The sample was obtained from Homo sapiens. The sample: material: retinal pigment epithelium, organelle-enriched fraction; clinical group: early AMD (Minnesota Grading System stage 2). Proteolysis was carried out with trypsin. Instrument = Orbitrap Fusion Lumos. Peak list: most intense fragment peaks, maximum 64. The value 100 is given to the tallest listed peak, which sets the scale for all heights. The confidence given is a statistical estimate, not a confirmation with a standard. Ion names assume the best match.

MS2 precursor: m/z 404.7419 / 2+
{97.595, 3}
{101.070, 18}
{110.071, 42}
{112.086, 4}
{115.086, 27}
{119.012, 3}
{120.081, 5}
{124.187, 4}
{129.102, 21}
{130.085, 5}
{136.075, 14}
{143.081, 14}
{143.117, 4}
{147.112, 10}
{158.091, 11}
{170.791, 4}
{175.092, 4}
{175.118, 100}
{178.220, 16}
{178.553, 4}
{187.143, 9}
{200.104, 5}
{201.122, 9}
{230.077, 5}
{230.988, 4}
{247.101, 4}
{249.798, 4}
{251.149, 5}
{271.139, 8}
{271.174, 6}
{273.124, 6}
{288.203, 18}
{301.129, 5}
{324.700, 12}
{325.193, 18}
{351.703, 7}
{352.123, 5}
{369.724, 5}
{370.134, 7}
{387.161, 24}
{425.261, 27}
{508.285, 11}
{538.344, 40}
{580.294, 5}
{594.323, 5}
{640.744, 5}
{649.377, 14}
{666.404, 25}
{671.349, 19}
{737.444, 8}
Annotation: 101.070 imm. Q, 110.071 imm. H, 112.086 imm. R-17, 115.086 a2, 143.081 b2, 158.091 y1-17, 175.118 y1, 200.104 internal AQ, 251.149 internal LH, 271.139 b3, 271.174 y2-17, 288.203 y2, 325.193 y5-17^2, 425.261 y3, 538.344 y4, 649.377 y5-17, 666.404 y5, 737.444 y6
Plausible peptides:
#1 AAQLHLR | almost certain, 99%
PTMs: none
Precursor mass error: -2.8 ppm
Intensity explained: 61%
Bond coverage: 6 of 6
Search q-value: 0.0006
Organism: Homo sapiens
Observed mass: 807.469 Da